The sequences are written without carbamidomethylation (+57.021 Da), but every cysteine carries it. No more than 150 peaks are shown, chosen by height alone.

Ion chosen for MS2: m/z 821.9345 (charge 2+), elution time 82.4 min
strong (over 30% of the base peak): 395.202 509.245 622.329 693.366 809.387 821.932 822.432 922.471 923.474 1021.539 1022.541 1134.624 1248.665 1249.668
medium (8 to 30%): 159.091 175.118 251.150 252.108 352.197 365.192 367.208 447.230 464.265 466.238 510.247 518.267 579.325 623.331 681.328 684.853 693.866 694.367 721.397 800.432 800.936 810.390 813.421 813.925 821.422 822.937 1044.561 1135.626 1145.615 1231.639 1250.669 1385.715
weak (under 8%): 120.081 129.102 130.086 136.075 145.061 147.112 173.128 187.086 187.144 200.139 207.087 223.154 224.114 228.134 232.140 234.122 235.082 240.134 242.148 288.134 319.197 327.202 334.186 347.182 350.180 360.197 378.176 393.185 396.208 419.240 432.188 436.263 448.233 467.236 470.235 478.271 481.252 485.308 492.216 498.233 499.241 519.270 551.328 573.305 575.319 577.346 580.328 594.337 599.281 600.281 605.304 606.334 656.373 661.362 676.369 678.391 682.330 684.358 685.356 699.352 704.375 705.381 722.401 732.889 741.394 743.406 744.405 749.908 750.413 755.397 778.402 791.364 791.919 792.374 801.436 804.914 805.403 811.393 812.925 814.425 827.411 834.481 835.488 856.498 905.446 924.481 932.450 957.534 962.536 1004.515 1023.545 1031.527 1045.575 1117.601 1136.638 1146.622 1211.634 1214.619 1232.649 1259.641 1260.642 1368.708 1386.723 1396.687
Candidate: [Carbamyl]-TLHNLVIQYASQGR (0.99)
Molecular formula: C71H115N23O22
Bond coverage: 13 of 13
Order not fixed by the main ion series: none
Fragment ions: 175.118 [y1]; 232.140 [y2]; 360.197 [y3]; 447.230 [y4]; 518.267 [y5]; 681.328 [y6]; 809.387 [y7]; 922.471 [y8]; 1021.539 [y9]; 1134.624 [y10]; 1248.665 [y11]; 1385.715 [y12]; 693.366 [y12^2]; 749.908 [y13^2]; 145.061 [b1]; 395.202 [b3]; 509.245 [b4]; 622.329 [b5]; 721.397 [b6]; 834.481 [b7]; 962.536 [b8]; 905.446 [y8-NH3]; 1004.515 [y9-NH3]; 1117.601 [y10-NH3]; 1231.639 [y11-NH3]; 1368.708 [y12-NH3]; 684.358 [y12-H2O^2]; 684.853 [y12-NH3^2]; 741.394 [y13-NH3^2]; 240.134 [b2-H2O]; 492.216 [b4-NH3]; 605.304 [b5-NH3]; 704.375 [b6-NH3]; 367.208 [a3]; 481.252 [a4]; 594.337 [a5]; 812.925 [prec-H2O^2]; 813.421 [prec-NH3^2]; 821.932 [prec^2]; 200.139 [int(NL-CO)]; 223.154 [int(LH-CO)]; 224.114 [int(HN-CO)]; 228.134 [int(NL)]; 242.148 [int(IQ)]; 251.150 [int(LH)]; 252.108 [int(HN)]; 327.202 [int(NLV)]; 365.192 [int(LHN)]; 136.075 [imm Y]; 396.208 [b3 isotope]; 448.233 [y4 isotope]; 510.247 [b4 isotope]; 519.270 [y5 isotope]; 623.331 [b5 isotope]; 682.330 [y6 isotope]; 685.356 [y12-NH3^2 isotope]; 693.866 [y12^2 isotope]; 694.367 [y12^2 2nd isotope]; 705.381 [b6-NH3 isotope]; 722.401 [b6 isotope]; 750.413 [y13^2 isotope]; 810.390 [y7 isotope]; 811.393 [y7 2nd isotope]; 813.925 [prec-NH3^2 isotope]; 814.425 [prec-NH3^2 2nd isotope]; 822.432 [prec^2 isotope]; 822.937 [prec^2 2nd isotope]; 835.488 [b7 isotope]; 923.474 [y8 isotope]; 924.481 [y8 2nd isotope]; 1022.541 [y9 isotope]; 1023.545 [y9 2nd isotope]; 1135.626 [y10 isotope]; 1136.638 [y10 2nd isotope]; 1232.649 [y11-NH3 isotope]; 1249.668 [y11 isotope]; 1250.669 [y11 2nd isotope]; 1386.723 [y12 isotope]

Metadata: The biological material was derived from Homo sapiens. Recorded for this sample: run type: fraction series; strain: HEK293; material: cells; dose: 1 mg peptide; fraction: 06. Proteolytic enzyme: trypsin. Ions fragmented via HCD.